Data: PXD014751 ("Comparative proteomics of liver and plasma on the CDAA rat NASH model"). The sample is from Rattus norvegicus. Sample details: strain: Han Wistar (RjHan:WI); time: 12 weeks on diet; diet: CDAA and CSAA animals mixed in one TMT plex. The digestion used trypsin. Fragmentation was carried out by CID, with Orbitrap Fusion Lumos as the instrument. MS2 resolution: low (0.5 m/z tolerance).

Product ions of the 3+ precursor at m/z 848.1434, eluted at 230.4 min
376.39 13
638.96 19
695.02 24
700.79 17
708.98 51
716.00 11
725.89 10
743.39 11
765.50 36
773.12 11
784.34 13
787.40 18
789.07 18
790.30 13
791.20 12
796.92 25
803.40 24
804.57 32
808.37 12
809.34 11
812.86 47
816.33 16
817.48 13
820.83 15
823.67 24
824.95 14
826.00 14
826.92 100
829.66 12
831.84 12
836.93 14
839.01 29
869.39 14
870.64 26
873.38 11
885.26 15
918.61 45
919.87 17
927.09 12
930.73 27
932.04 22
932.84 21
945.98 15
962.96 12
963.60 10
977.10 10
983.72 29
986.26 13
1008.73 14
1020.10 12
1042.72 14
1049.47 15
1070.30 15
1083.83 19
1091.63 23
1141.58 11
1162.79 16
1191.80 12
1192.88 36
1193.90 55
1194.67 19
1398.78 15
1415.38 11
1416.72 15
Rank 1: (tmt)-MSEILDMIYQGGK(tmt)LEK(tmt), 99%
Mods: a TMT 6/10/11-plex tag on the N-terminus, a TMT 6/10/11-plex tag on K13 and a TMT 6/10/11-plex tag on K16
Molecular formula: C105[13C]12H195N22[15N]3O32S2
Calculated monoisotopic mass: 2541.4155 Da
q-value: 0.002
Protein match: Sulfotransferase 1A1 (Sult1a1, P17988)
Position in protein: 50-65
Taxon: Rattus norvegicus
Observed mass: 2541.408 Da
Peak labels: 376.39: y1+; 784.34: b12++; 803.40: b5+; 812.86: y10++; 870.64: y11++; 918.61: b6+; 927.09: y12++; 962.96: b13++; 983.72: y13++; 1049.47: b7+; 1091.63: y15++; 1162.79: b8+